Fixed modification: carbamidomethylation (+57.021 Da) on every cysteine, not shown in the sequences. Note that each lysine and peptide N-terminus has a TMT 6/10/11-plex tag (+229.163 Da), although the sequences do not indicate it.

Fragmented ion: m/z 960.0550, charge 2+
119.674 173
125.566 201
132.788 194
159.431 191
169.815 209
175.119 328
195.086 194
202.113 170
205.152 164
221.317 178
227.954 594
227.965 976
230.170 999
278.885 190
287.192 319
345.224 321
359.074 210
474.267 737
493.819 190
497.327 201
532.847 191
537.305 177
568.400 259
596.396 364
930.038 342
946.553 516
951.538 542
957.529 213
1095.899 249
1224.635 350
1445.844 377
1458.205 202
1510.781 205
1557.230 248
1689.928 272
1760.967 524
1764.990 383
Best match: GPLVVYDKDEGLR
Confidence in the match: 99%
Formula: C81[13C]8H145N19[15N]2O25
Calculated monoisotopic mass: 1918.0930 Da
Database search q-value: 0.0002
Stretches of unproven order: P2-L3, Y6-D7, K8-D9, G11-L12
Fragment annotation: 175.119 y1 | 230.170 cleaved tag | 287.192 b1 | 345.224 y3 | 474.267 y4 | 497.327 b3 | 568.400 a4 | 596.396 b4 | 946.553 y6 | 951.538 prec-NH3++ | 1224.635 y8 | 1445.844 b9

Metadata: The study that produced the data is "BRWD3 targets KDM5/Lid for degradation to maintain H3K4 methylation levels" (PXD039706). Sample species: Drosophila melanogaster. Recorded for this sample: material: embryos; time: 18-24 h after egg laying; extract: anti-HA immunoprecipitation; mixed conditions: BRWD3-HA IP and Oregon-R control IP, 3 replicates each. Protein cleavage by trypsin. MS instrument: Orbitrap Fusion | fragmentation: HCD.